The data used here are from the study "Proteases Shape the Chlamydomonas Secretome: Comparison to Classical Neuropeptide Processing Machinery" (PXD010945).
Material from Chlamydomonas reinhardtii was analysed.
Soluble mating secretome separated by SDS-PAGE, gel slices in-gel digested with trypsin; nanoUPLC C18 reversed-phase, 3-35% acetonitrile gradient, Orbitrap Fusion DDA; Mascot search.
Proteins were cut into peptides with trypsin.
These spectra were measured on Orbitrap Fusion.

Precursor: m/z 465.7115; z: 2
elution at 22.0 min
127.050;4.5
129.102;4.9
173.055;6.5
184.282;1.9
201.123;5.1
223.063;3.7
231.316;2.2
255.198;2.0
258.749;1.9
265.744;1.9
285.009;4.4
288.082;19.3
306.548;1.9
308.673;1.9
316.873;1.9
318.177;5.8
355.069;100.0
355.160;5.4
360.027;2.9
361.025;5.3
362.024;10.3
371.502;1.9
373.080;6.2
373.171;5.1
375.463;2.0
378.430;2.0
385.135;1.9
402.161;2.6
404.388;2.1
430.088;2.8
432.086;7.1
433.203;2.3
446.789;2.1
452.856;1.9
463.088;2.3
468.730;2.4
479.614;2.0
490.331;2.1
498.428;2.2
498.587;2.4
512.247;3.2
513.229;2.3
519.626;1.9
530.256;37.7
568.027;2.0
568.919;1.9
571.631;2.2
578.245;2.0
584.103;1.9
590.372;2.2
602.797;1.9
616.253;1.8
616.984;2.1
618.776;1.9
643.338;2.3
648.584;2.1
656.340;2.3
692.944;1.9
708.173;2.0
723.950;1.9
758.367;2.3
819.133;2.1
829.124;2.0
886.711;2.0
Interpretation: GDDIPDGNK
Posterior probability: 0.99
Monoisotopic mass: 929.4090 Da | Explained intensity: 26% | Backbone bonds with an ion: 5 of 8 | From protein: Calcineurin-like phosphoesterase domain-containing protein (CHLRE_03g185200v5, A8IRJ2) | Species: Chlamydomonas reinhardtii | Observed mass: 929.408 Da | Residues the ladder does not order: G1-D2, G7-K9
Marked peaks: 129.102 [y1-H2O], 173.055 [b2], 288.082 [b3], 318.177 [y3], 433.203 [y4], 512.247 [y5-H2O], 513.229 [y5-NH3], 530.256 [y5], 643.338 [y6], 758.367 [y7]